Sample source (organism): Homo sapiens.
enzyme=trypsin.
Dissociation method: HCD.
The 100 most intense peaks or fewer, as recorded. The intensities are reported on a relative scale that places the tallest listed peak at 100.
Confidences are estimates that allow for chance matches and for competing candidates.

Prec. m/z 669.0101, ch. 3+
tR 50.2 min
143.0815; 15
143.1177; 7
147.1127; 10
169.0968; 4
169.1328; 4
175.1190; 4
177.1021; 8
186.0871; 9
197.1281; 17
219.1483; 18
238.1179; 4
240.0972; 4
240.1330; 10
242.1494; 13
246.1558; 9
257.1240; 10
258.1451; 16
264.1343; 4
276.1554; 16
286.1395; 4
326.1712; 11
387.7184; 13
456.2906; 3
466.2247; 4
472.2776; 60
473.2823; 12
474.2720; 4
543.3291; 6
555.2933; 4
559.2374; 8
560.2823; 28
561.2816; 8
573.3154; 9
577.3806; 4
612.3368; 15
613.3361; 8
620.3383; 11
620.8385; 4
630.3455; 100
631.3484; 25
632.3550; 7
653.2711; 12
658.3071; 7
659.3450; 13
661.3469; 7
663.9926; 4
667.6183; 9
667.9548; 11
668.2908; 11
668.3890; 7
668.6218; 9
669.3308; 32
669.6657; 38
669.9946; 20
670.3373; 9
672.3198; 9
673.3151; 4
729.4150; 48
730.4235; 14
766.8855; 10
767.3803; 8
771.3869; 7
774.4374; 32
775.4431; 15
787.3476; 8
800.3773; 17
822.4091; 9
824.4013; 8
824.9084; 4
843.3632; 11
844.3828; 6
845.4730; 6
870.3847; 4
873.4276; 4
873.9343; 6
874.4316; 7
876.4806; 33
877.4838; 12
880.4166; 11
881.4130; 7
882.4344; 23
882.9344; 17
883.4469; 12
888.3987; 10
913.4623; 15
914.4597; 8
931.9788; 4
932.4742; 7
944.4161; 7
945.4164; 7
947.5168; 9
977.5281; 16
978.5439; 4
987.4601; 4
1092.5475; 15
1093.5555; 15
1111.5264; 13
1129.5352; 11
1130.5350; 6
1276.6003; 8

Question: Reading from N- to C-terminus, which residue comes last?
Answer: K, that is, lysine.

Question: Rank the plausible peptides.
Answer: AAVGEEKDIN[+0.9840]TFVGTPVEK, 99%

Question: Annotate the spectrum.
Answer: b(2) (143.0815) | y(1) (147.1127) | internal PV-CO (169.1328) | internal PV (197.1281) | b(3) (242.1494) | y(2)-H2O (258.1451) | y(2) (276.1554) | internal VGE (286.1395) | internal PVE (326.1712) | y(4) (472.2776) | y(4) iso1 (473.2823) | y(6)-H2O (612.3368) | y(6)-H2O iso1 (613.3361) | y(6) (630.3455) | y(6) iso1 (631.3484) | y(6) iso2 (632.3550) | y(7) (729.4150) | y(7) iso1 (730.4235) | b(8) (800.3773) | y(16)-H2O++ (873.4276) | y(16)-H2O++ iso1 (873.9343) | y(16)-H2O++ iso2 (874.4316) | y(8) (876.4806) | y(8) iso1 (877.4838) | y(16)++ (882.4344) | y(16)++ iso1 (882.9344) | b(9) (913.4623) | b(9) iso1 (914.4597) | y(17)++ (931.9788) | y(17)++ iso1 (932.4742) | y(9) (977.5281) | y(10) (1092.5475) | y(10) iso1 (1093.5555) | b(11)-H2O (1111.5264) | b(11) (1129.5352) | b(11) iso1 (1130.5350) | b(12) (1276.6003)